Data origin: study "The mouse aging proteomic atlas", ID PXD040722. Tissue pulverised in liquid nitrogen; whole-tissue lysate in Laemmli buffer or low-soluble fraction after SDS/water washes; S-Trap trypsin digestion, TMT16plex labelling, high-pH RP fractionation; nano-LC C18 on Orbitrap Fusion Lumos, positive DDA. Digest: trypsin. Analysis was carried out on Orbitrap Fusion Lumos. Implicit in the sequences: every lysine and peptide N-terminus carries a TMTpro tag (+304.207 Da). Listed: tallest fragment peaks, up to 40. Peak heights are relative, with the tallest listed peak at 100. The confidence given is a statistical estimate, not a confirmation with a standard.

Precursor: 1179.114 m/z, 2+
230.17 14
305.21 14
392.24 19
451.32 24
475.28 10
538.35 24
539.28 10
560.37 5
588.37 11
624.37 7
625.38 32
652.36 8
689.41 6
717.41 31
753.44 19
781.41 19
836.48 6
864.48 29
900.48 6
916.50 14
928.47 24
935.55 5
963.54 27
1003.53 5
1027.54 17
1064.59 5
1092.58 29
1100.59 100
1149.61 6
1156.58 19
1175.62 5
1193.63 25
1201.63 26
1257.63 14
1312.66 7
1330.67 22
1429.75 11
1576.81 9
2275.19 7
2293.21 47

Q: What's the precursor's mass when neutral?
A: 2356.213 Da, calculated as (m/z − 1.00728) × 2.

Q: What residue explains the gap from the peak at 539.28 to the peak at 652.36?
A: The gap amounts to 113.08; the matching residue is leucine or isoleucine (L/I) at residue mass 113.08.

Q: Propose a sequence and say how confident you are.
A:
  SM[Oxidation]LEFVETPSYQSSK (confidence 0.99)

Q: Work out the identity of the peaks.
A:
- cleaved tag, 305.21
- b_1, 392.24
- y_1, 451.32
- b_2-CH4SO, 475.28
- y_2, 538.35
- b_2, 539.28
- b_3-CH4SO, 588.37
- a_3, 624.37
- y_3, 625.38
- b_3, 652.36
- b_4-CH4SO, 717.41
- y_4, 753.44
- b_4, 781.41
- b_5-CH4SO, 864.48
- a_5, 900.48
- y_5, 916.50
- b_5, 928.47
- b_6-CH4SO, 963.54
- y_6, 1003.53
- b_6, 1027.54
- b_7-CH4SO, 1092.58
- y_7, 1100.59
- b_7, 1156.58
- b_8-CH4SO, 1193.63
- y_8, 1201.63
- b_8, 1257.63
- y_9-H2O, 1312.66
- y_9, 1330.67
- y_10, 1429.75
- y_11, 1576.81

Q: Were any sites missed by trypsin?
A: Missed sites: 0.